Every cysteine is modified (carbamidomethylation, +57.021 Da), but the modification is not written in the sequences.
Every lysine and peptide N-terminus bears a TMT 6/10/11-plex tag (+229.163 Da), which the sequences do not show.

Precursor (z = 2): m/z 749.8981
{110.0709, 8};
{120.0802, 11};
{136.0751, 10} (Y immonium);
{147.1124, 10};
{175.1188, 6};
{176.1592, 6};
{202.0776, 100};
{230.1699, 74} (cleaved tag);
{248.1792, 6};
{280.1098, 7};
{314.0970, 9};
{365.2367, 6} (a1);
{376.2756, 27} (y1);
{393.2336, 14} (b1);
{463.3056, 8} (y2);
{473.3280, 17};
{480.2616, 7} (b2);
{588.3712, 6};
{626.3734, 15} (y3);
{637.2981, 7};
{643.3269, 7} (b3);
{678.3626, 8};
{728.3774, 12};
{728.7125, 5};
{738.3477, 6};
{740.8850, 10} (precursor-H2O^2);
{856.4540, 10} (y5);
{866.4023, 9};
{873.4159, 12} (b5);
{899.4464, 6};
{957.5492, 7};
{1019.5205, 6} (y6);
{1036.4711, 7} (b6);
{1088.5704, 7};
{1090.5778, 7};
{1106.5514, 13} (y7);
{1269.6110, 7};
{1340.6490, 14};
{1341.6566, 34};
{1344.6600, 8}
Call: YSYTEYSK, 99%
Modified residues: only the fixed ones
Elemental formula: C64[13C]8H105N11[15N]2O21
Calculated mass: 1497.7757 Da
Mass error: +4.0 ppm
Share of listed intensity explained: 41%
Backbone bonds with an ion: 6 of 7
Protein match: S1/P1 Nuclease (EU348_11205, A0A411DMY0)
Residues: 183-190

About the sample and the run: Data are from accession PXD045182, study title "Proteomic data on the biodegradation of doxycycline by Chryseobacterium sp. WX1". Source species: Chryseobacterium sp. P567. The sample: strain: WX1; material: cells; time: 24 h; medium: doxycycline degradation medium. Cleaved with trypsin. Instrument: Orbitrap Exploris 480 (fragmentation by HCD).